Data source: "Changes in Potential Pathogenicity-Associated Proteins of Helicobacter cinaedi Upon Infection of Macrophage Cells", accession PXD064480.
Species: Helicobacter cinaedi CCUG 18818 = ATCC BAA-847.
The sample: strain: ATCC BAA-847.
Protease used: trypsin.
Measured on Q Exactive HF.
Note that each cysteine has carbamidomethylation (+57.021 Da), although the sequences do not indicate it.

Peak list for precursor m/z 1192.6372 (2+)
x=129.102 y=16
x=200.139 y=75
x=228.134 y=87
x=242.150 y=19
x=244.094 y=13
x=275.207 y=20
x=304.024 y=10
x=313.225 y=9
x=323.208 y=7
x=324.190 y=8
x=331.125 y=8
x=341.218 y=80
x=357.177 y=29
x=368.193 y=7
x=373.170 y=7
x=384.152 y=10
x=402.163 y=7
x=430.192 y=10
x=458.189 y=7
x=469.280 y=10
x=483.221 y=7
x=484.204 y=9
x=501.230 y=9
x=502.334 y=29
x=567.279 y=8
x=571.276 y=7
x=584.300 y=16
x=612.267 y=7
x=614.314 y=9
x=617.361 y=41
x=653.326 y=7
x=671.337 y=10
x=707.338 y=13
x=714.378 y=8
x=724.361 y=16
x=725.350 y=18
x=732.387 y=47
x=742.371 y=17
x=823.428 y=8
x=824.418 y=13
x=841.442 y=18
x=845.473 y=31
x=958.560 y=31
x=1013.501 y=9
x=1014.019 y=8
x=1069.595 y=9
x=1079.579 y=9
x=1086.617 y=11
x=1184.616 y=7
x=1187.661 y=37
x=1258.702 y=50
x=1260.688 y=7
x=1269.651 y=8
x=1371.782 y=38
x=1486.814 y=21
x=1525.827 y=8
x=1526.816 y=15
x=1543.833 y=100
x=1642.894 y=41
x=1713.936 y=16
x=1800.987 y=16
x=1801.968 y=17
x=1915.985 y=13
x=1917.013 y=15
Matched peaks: y2 = 275.207 | y4 = 502.334 | y5 = 617.361 | y6 = 732.387 | y7 = 845.473 | y8 = 958.560 | y9 = 1086.617 | y10 = 1187.661 | y11 = 1258.702 | y12 = 1371.782 | y13 = 1486.814 | y14 = 1543.833 | y15 = 1642.894 | y16 = 1713.936 | y17 = 1800.987 | y18 = 1915.985 | b2 = 228.134 | b3 = 341.218 | b4 = 469.280 | b5 = 584.300 | b6 = 671.337 | b7 = 742.371 | b8 = 841.442 | b10 = 1013.501 | y1-H2O = 129.102 | y6-H2O = 714.378 | y9-NH3 = 1069.595 | y14-H2O = 1525.827 | y14-NH3 = 1526.816 | y19-NH3²⁺ = 1014.019 | b3-H2O = 323.208 | b3-NH3 = 324.190 | b5-NH3 = 567.279 | b6-H2O = 653.326 | b7-H2O = 724.361 | b7-NH3 = 725.350 | b8-H2O = 823.428 | b8-NH3 = 824.418 | a2 = 200.139 | a3 = 313.225 | internal LQ = 242.150 | internal QD = 244.094 | internal QDS = 331.125 | internal LQD = 357.177 | internal DSAV = 373.170 | internal QDSA = 402.163 | internal IDDN = 458.189
Peptide call: NLLQDSAVGDIATQLIDDNIKK
Match confidence: 0.99
Modified residues: none
Elemental formula: C102H174N28O37
Monoisotopic mass: 2383.2595 Da
Explained intensity: 87%
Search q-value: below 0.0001
Order not shown by the fragments: N1-L2, N19-I20